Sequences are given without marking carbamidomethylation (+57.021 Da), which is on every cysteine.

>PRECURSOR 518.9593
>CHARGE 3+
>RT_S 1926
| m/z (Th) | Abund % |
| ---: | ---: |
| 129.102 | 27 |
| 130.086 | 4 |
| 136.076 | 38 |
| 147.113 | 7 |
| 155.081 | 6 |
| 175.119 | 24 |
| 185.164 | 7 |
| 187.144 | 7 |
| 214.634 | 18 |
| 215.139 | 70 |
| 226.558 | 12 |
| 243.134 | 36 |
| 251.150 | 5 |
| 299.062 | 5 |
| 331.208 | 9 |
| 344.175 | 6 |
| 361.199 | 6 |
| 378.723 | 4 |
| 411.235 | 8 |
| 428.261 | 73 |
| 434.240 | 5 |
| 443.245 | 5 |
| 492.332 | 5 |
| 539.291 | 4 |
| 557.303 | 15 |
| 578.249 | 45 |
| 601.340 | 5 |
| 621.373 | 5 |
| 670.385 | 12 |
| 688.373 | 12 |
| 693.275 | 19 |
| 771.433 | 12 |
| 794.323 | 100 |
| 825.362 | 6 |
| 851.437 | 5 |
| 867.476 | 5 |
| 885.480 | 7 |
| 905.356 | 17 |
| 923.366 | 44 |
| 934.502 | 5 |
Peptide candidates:
1. KIIHEYTLEPGVR: 0.99
Explained intensity: 36%
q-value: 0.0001
Protein match: Lon protease (lon, H9UA14)
Residues: 557-569
Measured neutral mass: 1553.856 Da
Order not fixed by the main ion series: K1-H4, G11-V12
What each peak is:
* 136.076 = imm Y
* 175.119 = y1
* 214.634 = y4^2
* 331.208 = y3
* 411.235 = y4-NH3
* 428.261 = y4
* 434.240 = b7-H2O^2
* 443.245 = b7^2
* 492.332 = b4
* 539.291 = y5-H2O
* 557.303 = y5
* 621.373 = b5
* 670.385 = y6
* 771.433 = y7
* 867.476 = b7-H2O
* 885.480 = b7
* 934.502 = y8

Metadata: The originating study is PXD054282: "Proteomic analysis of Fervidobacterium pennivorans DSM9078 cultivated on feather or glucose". The sample was sourced from Fervidobacterium pennivorans DSM 9078. Sample conditions: strain: DSM 9078; genome: CP003260. Proteolysis was carried out with trypsin. These spectra were measured on Orbitrap Exploris 480.